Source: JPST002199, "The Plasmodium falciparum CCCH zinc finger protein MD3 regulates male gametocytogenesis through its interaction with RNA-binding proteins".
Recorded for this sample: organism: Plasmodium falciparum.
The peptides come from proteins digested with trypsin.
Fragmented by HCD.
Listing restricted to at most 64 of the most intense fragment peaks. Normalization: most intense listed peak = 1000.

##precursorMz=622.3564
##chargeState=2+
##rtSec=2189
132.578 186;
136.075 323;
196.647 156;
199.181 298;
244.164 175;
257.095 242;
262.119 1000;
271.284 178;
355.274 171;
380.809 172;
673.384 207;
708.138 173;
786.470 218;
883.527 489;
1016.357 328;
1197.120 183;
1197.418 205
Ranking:
* FNVPIENGIIK (90%)
Modifications: none
Theoretical neutral mass: 1242.6972 Da
Precursor error: +0.8 ppm
Cleavages seen: 4 of 10
Observed mass: 1242.698 Da
Specificity: one end was not made by the enzyme
Order not fixed by the main ion series: F1-N2, E6-K11
Ion assignments:
  262.12 b2
  673.38 y6
  786.47 y7
  883.53 y8